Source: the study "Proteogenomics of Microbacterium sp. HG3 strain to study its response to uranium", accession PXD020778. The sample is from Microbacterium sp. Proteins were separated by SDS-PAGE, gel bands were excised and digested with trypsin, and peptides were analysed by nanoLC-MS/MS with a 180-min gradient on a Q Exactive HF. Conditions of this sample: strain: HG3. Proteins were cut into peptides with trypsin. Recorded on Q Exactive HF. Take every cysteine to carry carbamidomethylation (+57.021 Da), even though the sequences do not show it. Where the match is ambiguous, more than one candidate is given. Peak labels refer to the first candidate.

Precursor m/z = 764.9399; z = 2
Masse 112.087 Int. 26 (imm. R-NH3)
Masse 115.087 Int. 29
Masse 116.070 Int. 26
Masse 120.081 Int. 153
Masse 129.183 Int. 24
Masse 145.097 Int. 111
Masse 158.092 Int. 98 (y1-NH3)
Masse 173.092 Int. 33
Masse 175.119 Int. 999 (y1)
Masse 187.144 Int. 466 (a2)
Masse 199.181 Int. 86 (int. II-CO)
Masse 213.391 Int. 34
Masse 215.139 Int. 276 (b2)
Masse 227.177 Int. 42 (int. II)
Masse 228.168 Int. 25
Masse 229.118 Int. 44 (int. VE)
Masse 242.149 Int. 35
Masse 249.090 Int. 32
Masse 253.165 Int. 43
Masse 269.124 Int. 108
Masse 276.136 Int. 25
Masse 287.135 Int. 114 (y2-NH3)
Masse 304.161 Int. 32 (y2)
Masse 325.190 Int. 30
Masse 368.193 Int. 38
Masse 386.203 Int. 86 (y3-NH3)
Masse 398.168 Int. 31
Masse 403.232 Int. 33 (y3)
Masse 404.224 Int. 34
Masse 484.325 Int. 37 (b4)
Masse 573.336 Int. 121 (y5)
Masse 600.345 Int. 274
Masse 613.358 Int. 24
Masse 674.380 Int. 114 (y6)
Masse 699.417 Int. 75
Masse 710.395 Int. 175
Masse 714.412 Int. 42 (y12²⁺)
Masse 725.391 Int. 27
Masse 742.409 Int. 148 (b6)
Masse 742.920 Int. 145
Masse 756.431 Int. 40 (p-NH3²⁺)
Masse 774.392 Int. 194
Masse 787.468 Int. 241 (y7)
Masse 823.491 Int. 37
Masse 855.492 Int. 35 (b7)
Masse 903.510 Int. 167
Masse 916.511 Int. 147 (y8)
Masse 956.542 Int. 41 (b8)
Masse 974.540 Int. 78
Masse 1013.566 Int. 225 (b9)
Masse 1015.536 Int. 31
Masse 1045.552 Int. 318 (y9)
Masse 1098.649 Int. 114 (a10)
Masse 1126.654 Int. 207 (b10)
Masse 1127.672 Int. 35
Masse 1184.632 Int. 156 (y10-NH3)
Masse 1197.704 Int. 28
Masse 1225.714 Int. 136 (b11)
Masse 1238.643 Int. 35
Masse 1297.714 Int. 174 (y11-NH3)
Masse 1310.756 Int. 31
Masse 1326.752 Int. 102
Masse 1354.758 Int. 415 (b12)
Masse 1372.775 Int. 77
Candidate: TIIREELTGIVER
Confidence: confident, 99%
Elemental formula: C66H117N19O22; Intensity explained: 68%; Bond coverage: 11 of 12; Observed mass: 1527.865 Da